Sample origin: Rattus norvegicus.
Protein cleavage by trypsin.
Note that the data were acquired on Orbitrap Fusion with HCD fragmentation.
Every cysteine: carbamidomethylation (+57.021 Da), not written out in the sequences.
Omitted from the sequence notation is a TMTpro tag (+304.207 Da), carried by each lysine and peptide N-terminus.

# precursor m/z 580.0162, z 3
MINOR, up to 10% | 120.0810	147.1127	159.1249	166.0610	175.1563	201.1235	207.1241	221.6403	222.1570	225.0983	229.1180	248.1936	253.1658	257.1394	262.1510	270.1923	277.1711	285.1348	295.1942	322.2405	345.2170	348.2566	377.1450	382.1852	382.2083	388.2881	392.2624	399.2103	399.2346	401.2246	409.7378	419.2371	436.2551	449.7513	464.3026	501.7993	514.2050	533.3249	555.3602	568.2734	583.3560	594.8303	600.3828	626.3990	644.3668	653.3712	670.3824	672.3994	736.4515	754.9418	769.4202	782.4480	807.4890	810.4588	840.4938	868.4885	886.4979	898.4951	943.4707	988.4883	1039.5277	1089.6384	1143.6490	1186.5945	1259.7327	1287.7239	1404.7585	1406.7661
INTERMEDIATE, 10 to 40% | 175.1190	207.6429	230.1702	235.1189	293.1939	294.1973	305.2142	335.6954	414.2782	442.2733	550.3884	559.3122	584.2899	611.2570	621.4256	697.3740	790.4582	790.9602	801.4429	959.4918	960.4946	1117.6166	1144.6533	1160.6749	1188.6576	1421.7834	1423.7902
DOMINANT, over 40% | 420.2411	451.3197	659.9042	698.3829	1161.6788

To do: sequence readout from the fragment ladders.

The precursor appears at m/z 580.0162 with charge 3+; its neutral mass is 1737.027 Da.

y fragments, read from the C-terminus, starting with one water and one proton (19.018):
y1 451.3197: +432.3019 = K(+304.21)
y2 550.3884: +99.0687 = V
y3 621.4256: +71.0372 = A
y4 736.4515: +115.0259 = D
y5 807.4890: +71.0375 = A
Whole peptide (MH+) minus the last y ion: 930.55 = a gap (residues unknown)

b fragments, read from the N-terminus, starting with one proton (1.007):
b1 420.2411: +419.2338 = D with the terminal +304.21
b2 533.3249: +113.0838 = L/I
b(n) 1117.6166: +584.2917 = a gap (residues unknown)
b(n) 1188.6576: +71.0410 = A
b(n) 1287.7239: +99.0663 = V
What remains between the final b ion and the whole peptide (MH+, less water)? 432.30 = K(+304.21)

From b 533.3249, y 807.4890 and the neutral mass: 398.23 = a gap (residues unknown)

Combined: DL(398.23 Da)ADAVK. These steps give only the mass of each gap. Any L could be I.

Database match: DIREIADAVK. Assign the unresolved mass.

398.23: REI, 398.228 by calculation
Whole peptide: calculated 1737.028 Da, measured 1737.027.

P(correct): 99%
Peaks accounted for: tag ion at 305.21 | b3++ at 345.22 | internal-IRE at 399.23 | b4-NH3++ at 401.22 | b4++ at 409.74 | b1 at 420.24 | y1 at 451.32 | b6++ at 501.80 | b2 at 533.32 | y2 at 550.39 | b7++ at 559.31 | b8++ at 594.83 | y3 at 621.43 | b9++ at 644.37 | y9++ at 659.90 | b3-NH3 at 672.40 | y4 at 736.45 | y5-NH3 at 790.46 | b4-NH3 at 801.44 | y5 at 807.49 | b7 at 1117.62 | b8 at 1188.66 | a9 at 1259.73 | b9 at 1287.72